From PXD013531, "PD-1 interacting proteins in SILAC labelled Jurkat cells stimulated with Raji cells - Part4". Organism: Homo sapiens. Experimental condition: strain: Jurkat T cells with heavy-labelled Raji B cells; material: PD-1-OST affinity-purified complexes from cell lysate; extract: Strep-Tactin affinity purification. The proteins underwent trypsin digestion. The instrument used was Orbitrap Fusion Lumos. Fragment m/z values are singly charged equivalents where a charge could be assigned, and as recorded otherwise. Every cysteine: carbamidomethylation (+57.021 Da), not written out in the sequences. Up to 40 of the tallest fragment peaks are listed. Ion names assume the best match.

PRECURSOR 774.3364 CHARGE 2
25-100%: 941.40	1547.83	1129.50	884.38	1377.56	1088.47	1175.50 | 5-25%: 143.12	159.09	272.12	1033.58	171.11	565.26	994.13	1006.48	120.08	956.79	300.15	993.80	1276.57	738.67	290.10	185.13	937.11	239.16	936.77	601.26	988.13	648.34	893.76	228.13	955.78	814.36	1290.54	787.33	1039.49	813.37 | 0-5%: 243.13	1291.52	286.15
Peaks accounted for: {"185.13": "y1", "300.15": "y2", "601.26": "y4", "787.33": "y6", "884.38": "y7", "941.40": "y8", "1088.47": "y9", "1175.50": "y10", "1377.56": "y12", "171.11": "b2", "143.12": "a2", "290.10": "int(SDS)", "120.08": "immonium F", "159.09": "immonium W"}
Best candidate: AVSDSFGPGEWDDR(+10)
Estimated probability: 99%
PTMs: a heavy SILAC label on R14 | Formula: C60[13C]6H92N14[15N]4O25 | Explained intensity: 53% | Cleavages seen: 9 of 13 | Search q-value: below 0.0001 | Order not shown by the fragments: A1-V2, S3-D4, G9-E10, W11-D12